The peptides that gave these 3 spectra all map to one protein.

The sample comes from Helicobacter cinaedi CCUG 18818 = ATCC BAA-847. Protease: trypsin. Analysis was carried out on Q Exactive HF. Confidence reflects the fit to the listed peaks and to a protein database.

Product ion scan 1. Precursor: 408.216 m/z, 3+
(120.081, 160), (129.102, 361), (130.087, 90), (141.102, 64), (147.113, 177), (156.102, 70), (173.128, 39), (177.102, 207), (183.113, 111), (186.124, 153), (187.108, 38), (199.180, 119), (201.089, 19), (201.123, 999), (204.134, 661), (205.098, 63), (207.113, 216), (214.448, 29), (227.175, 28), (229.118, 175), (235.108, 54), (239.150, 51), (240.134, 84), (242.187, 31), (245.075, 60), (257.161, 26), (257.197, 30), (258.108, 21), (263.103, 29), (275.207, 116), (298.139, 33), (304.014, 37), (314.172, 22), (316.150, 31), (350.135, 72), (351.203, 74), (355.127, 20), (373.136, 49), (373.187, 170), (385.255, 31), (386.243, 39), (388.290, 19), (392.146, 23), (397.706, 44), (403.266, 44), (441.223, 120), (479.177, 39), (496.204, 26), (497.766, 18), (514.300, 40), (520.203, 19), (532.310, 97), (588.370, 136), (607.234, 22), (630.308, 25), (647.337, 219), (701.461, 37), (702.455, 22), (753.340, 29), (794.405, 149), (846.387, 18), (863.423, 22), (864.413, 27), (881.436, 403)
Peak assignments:
y1 +K	147.113
y2 +K	275.207
y3 +Q	403.266
y4 +E	532.310
y5 +D	647.337
y6 +F	794.405
y6^2	397.706
y7 +S	881.436
y7^2	441.223
y8^2 +I	497.766
b2 +ID	229.118
y1-H2O	129.102
y1-NH3	130.087
y2-H2O	257.197
y3-H2O	385.255
y3-NH3	386.243
y4-H2O	514.300
y5-NH3	630.308
y7-H2O	863.423
y7-NH3	864.413
a2	201.123
internal SF-CO	207.113
internal SF	235.108
internal DE	245.075
internal QK	257.161
internal EQ	258.108
internal FD	263.103
internal DIS-H2O	298.139
internal DIS	316.150
internal SFD	350.135
internal DEQ-H2O	355.127
internal DEQ	373.136
internal FDE	392.146
internal SFDE	479.177
internal FDEQ	520.203
F immonium	120.081
Likeliest peptide: IDISFDEQKK
Chance of being right: 0.99

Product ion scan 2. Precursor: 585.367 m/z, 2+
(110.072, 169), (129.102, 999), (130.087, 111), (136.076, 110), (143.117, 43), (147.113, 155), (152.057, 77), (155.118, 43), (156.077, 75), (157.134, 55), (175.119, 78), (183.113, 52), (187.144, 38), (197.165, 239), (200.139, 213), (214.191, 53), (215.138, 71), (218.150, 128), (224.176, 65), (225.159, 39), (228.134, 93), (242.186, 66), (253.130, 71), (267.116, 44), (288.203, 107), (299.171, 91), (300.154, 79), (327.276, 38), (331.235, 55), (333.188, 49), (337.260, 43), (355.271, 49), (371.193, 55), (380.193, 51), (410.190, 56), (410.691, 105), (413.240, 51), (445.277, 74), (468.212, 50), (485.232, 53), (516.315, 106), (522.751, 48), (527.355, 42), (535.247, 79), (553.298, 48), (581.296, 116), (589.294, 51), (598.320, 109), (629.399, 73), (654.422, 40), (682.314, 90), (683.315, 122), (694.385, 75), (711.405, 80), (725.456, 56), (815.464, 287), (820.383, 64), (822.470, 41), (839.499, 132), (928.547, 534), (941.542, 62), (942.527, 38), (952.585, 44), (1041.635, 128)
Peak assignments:
y1 +K	147.113
y2 +A	218.150
y3 +I	331.235
y4 +N	445.277
y5 +A	516.315
y6 +I	629.399
y8 +GE	815.464
y9 +L	928.547
y10 +I	1041.635
b2 +KI	242.186
b3 +L	355.271
b6 +GEI	654.422
b7 +A	725.456
b8 +N	839.499
b9 +I	952.585
y1-H2O	129.102
y1-NH3	130.087
y2-H2O	200.139
b2-H2O	224.176
b2-NH3	225.159
b3-H2O	337.260
b8-NH3	822.470
a2	214.191
a3	327.276
internal IAN	299.171
internal LGE	300.154
internal GEIA	371.193
internal ILGE	413.240
Likeliest peptide: KILGEIANIAK
Chance of being right: 0.99

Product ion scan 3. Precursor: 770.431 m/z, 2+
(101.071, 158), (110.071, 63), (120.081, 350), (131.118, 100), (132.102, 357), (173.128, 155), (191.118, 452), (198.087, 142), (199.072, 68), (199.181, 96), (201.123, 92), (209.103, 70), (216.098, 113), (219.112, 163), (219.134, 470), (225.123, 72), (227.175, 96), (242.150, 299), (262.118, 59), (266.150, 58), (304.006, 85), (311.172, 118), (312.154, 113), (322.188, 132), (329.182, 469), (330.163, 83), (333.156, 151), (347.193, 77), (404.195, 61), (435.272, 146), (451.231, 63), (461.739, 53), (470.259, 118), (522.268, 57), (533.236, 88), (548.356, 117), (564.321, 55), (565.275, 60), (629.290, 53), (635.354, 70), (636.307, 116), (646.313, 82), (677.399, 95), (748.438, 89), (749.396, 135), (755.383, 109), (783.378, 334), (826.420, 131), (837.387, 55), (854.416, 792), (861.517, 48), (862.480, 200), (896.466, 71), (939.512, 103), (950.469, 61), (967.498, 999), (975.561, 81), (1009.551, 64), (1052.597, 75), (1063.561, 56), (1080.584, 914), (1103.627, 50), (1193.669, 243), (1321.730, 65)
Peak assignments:
y1 +L	132.102
y2 +S	219.134
y3 +Q	347.193
b2 +AF	219.112
b3 +N	333.156
b4 +A	404.195
b5 +E	533.236
b6 +L	646.313
b7 +H	783.378
b8 +A	854.416
b9 +L	967.498
b10 +L	1080.584
b11 +L	1193.669
b12 +Q	1321.730
y2-H2O	201.123
y3-H2O	329.182
y3-NH3	330.163
b6-NH3	629.290
b8-NH3	837.387
b9-NH3	950.469
b10-NH3	1063.561
a2	191.118
a7	755.383
a8	826.420
internal QS-H2O	198.087
internal LL-CO	199.181
internal HA	209.103
internal QS	216.098
internal LL	227.175
internal LQ	242.150
internal FN	262.118
internal LHA	322.188
internal LHAL	435.272
internal AELH	451.231
Q immonium	101.071
H immonium	110.071
F immonium	120.081
Likeliest peptide: AFNAELHALLLQSL
Chance of being right: 0.99

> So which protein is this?
Chaperone protein HtpG (htpG, A0AAI8MM16).

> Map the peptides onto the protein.
IDISFDEQKK (63-72), KILGEIANIAK (364-374), AFNAELHALLLQSL (610-623).

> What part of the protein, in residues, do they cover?
35 of 623 residues covered (6%).